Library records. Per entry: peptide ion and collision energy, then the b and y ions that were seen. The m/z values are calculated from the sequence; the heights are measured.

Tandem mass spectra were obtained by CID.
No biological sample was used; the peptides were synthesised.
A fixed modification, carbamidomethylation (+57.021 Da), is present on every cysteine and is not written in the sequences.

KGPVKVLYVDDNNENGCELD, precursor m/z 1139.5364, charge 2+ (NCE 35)
- 1073.018 | 999 (b19++),
- 1099.651 | 709 (b10),
- 984.624 | 689 (b9),
- 1214.678 | 639 (b11),
- 1064.395 | 579 (y9),
- 1016.476 | 480 (b18++),
- 885.556 | 380 (b8),
- 722.492 | 300 (b7),
- 1075.489 | 250 (y19++),
- 1571.806 | 240 (b14),
- 1556.581 | 160 (y13),
- 1294.449 | 140 (y11),
- 1046.978 | 130 (y18++),
- 951.954 | 120 (b17++),
- 1179.422 | 120 (y10),
- 1442.764 | 120 (b13),
- 1328.721 | 110 (b12),
- 1685.849 | 110 (b15),
- 950.352 | 100 (y8),
- 1393.517 | 100 (y12),
- 609.408 | 90 (b6),
- 707.266 | 90 (y6),
- 1669.665 | 90 (y14),
- 510.340 | 70 (b5),
- 836.309 | 70 (y7),
- 843.428 | 60 (b15++),
- 382.245 | 50 (b4),
- 998.452 | 50 (y17++),
- 871.939 | 40 (b16++),
- 1742.871 | 40 (b16),
- 593.224 | 30 (y5),
- 786.407 | 30 (b14++),
- 1768.733 | 30 (y15),
- 1896.828 | 30 (y16),
- 536.202 | 20 (y4),
- 721.886 | 20 (b13++)

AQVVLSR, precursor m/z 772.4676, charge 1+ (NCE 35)
- 299.171 | 999 (b3),
- 398.240 | 490 (b4),
- 511.324 | 320 (b5),
- 573.372 | 170 (y5),
- 474.303 | 150 (y4),
- 598.356 | 120 (b6),
- 375.235 | 100 (y3),
- 262.151 | 70 (y2),
- 701.430 | 40 (y6)

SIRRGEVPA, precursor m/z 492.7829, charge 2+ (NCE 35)
- 350.198 | 999 (b6++),
- 187.108 | 310 (y2),
- 399.733 | 270 (b7++),
- 448.259 | 110 (b8++),
- 286.176 | 60 (y3),
- 449.267 | 50 (y8++),
- 628.341 | 40 (y6),
- 392.725 | 30 (y7++),
- 798.458 | 30 (b7),
- 257.166 | 20 (b4++),
- 357.224 | 20 (b3),
- 472.240 | 20 (y5),
- 513.326 | 20 (b4),
- 570.347 | 20 (b5),
- 699.390 | 20 (b6)

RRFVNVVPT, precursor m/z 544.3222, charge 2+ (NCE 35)
- 436.267 | 999 (b7++),
- 386.732 | 519 (b6++),
- 871.526 | 270 (b7),
- 217.118 | 260 (y2),
- 484.793 | 230 (b8++),
- 337.198 | 170 (b5++),
- 772.458 | 70 (b6),
- 313.210 | 20 (b2),
- 316.187 | 20 (y3),
- 673.389 | 20 (b5),
- 460.278 | 10 (b3),
- 559.346 | 10 (b4)

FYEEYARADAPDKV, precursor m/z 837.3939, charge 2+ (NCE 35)
- 1145.490 | 999 (b9),
- 1216.527 | 929 (b10),
- 529.298 | 400 (y5),
- 1428.607 | 350 (b12),
- 458.261 | 210 (y4),
- 682.328 | 160 (y12++),
- 778.854 | 160 (b13++),
- 942.500 | 160 (y9),
- 803.325 | 150 (b6),
- 617.807 | 130 (y11++),
- 657.293 | 130 (b11++),
- 763.860 | 120 (y13++),
- 644.325 | 90 (y6),
- 959.426 | 90 (b7),
- 440.182 | 60 (b3),
- 1234.606 | 60 (y11),
- 1030.463 | 50 (b8),
- 553.285 | 40 (y10++),
- 569.224 | 40 (b4),
- 311.139 | 30 (b2),
- 715.362 | 30 (y7),
- 1105.564 | 30 (y10),
- 1313.580 | 30 (b11),
- 246.181 | 20 (y2),
- 361.208 | 20 (y3),
- 515.735 | 20 (b8++),
- 732.288 | 20 (b5),
- 871.463 | 20 (y8),
- 1363.649 | 20 (y12),
- 471.754 | 10 (y9++),
- 573.249 | 10 (b9++)

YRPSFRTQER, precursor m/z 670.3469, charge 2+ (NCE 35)
- 1165.575 | 999 (b9),
- 583.291 | 881 (b9++),
- 1020.522 | 588 (y8),
- 1036.532 | 411 (b8),
- 320.172 | 294 (b2),
- 533.268 | 176 (y4),
- 304.162 | 118 (y2),
- 518.770 | 118 (b8++)

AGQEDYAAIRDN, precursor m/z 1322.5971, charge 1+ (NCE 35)
- 1190.544 | 999 (b11),
- 822.410 | 899 (y7),
- 1075.517 | 200 (b10),
- 937.437 | 190 (y8),
- 919.416 | 90 (b9),
- 806.332 | 80 (b8),
- 1194.539 | 40 (y10),
- 1066.480 | 30 (y9),
- 659.347 | 20 (y6),
- 664.257 | 20 (b6),
- 735.294 | 20 (b7),
- 1251.560 | 20 (y11)

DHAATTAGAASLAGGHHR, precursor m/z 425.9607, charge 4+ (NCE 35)
- 417.720 | 999 (y8++),
- 517.268 | 839 (y11++),
- 453.239 | 420 (y9++),
- 345.181 | 270 (y11+++),
- 326.174 | 260 (y10+++),
- 368.860 | 190 (y12+++),
- 488.757 | 130 (y10++),
- 334.654 | 120 (b7++),
- 398.683 | 120 (b9++),
- 552.786 | 120 (y12++),
- 363.164 | 100 (b8++),
- 668.300 | 70 (b7),
- 374.204 | 60 (y7++),
- 597.263 | 60 (b6),
- 317.662 | 50 (y6++),
- 302.495 | 40 (y9+++),
- 402.543 | 40 (y13+++),
- 477.717 | 40 (b11++),
- 725.321 | 40 (b8),
- 434.201 | 30 (b10++),
- 496.215 | 30 (b5),
- 282.143 | 20 (y5++),
- 312.178 | 20 (y2),
- 598.289 | 20 (b14++),
- 534.259 | 10 (b12++),
- 796.358 | 10 (b9)

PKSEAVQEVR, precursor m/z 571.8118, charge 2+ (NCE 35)
- 917.469 | 999 (y8),
- 523.285 | 407 (y9++),
- 226.155 | 259 (b2),
- 274.187 | 259 (y2),
- 531.289 | 259 (y4),
- 630.357 | 259 (y5),
- 701.394 | 222 (y6),
- 869.436 | 222 (b8),
- 442.230 | 148 (b4),
- 513.267 | 148 (b5),
- 968.505 | 148 (b9),
- 175.119 | 111 (y1),
- 459.238 | 111 (y8++),
- 830.437 | 111 (y7),
- 313.187 | 74 (b3),
- 403.230 | 74 (y3),
- 612.335 | 74 (b6)

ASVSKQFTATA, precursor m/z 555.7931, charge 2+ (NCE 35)
- 511.269 | 999 (b10++),
- 920.484 | 490 (b9),
- 476.759 | 320 (y9++),
- 748.399 | 270 (b7),
- 853.441 | 200 (y8),
- 849.446 | 190 (b8),
- 460.745 | 170 (b9++),
- 345.177 | 140 (b4),
- 191.103 | 130 (y2),
- 473.272 | 90 (b5),
- 510.256 | 90 (y5),
- 363.187 | 80 (y4),
- 425.227 | 80 (b8++),
- 766.409 | 80 (y7),
- 520.275 | 70 (y10++),
- 601.330 | 70 (b6),
- 638.314 | 60 (y6),
- 262.140 | 40 (y3),
- 952.510 | 40 (y9),
- 258.145 | 20 (b3),
- 383.708 | 20 (y7++),
- 427.224 | 20 (y8++)

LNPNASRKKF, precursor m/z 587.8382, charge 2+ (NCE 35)
- 474.275 | 999 (y8++),
- 505.299 | 410 (b9++),
- 578.377 | 180 (y4),
- 947.542 | 170 (y8),
- 881.495 | 80 (b8),
- 531.296 | 60 (y9++),
- 228.134 | 40 (b2),
- 294.181 | 40 (y2),
- 510.267 | 40 (b5),
- 665.409 | 40 (y5),
- 422.276 | 20 (y3),
- 736.446 | 20 (y6),
- 850.489 | 20 (y7),
- 425.748 | 10 (y7++)